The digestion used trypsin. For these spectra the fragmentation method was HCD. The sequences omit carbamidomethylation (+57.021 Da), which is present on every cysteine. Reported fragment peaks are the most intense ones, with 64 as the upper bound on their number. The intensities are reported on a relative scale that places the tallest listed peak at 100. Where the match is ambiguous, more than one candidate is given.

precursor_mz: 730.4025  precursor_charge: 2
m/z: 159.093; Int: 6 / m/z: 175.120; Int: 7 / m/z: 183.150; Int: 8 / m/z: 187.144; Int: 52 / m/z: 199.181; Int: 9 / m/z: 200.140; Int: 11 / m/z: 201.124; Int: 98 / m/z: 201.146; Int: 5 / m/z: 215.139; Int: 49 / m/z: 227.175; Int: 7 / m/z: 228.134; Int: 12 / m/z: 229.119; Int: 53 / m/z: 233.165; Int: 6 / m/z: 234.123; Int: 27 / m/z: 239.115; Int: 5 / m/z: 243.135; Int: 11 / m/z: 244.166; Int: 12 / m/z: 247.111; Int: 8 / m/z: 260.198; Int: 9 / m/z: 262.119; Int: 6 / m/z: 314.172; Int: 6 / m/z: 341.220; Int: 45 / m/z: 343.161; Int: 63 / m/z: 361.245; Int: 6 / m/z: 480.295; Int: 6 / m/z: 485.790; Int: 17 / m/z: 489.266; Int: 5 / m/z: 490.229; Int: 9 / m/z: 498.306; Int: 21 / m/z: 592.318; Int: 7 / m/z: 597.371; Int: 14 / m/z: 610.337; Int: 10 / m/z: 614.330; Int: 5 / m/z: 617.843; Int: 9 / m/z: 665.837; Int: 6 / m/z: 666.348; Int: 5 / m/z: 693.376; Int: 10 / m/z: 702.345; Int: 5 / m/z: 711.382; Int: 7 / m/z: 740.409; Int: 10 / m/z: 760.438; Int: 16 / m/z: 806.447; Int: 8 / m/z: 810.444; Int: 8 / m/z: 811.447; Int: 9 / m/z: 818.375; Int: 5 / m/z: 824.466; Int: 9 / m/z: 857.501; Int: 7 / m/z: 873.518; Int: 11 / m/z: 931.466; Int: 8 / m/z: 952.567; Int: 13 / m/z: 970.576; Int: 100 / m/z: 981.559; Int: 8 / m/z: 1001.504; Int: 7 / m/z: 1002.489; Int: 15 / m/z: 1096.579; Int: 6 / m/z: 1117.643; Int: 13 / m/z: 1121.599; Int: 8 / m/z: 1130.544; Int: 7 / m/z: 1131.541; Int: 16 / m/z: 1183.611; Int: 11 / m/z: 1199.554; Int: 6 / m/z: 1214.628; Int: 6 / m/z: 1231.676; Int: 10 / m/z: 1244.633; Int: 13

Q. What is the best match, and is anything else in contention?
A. DINFPLYVHTLK (prob. 99%)

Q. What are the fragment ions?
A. {"187.144": "internal-TL-28", "200.140": "internal-IN-28", "201.124": "a2", "215.139": "internal-TL", "228.134": "internal-IN", "229.119": "b2", "234.123": "internal-NF-28", "239.115": "internal-HT", "260.198": "y2", "262.119": "internal-NF", "343.161": "b3", "361.245": "y3", "480.295": "y4-18", "485.790": "y8^2", "490.229": "b4", "498.306": "y4", "597.371": "y5", "610.337": "internal-PLYVH", "711.382": "internal-PLYVHT", "760.438": "y6", "873.518": "y7", "952.567": "y8-18", "970.576": "y8", "1117.643": "y9", "1231.676": "y10"}

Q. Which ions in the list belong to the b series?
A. b2, b3 and b4.

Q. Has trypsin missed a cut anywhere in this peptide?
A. Missed cleavages: none.

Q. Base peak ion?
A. The peak at m/z 970.576 is y8: the last 8 residues (PLYVHTLK), charge 1+.